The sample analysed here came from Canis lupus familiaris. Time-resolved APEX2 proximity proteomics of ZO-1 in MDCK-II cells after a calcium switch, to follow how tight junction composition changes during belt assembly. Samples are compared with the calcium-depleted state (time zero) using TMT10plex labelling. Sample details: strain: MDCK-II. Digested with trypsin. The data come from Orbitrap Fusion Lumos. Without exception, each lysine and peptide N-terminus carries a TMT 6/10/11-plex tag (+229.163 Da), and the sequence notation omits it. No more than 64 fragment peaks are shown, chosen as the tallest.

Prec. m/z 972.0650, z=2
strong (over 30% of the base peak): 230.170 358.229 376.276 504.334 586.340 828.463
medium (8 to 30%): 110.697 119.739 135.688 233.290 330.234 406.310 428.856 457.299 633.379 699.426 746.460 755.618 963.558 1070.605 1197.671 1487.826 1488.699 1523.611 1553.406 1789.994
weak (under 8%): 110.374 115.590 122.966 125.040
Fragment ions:
376.276 → y1 +K
504.334 → y2 +Q
633.379 → y3 +E
746.460 → y4 +I
358.229 → b1 +Q
457.299 → b2 +V
586.340 → b3 +E
699.426 → b4 +L
828.463 → b5 +E
1197.671 → b8 +LQQ
330.234 → a1
963.558 → precursor-NH3^2+
230.170 → tag ion
Candidates:
  QVELELQQIEQK (0.99)
Theoretical neutral mass: 1942.1141 Da
Precursor mass error: +0.7 ppm
Intensity explained: 70%
Bond coverage: 9 of 11
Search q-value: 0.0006
Stretches of unproven order: L6-Q8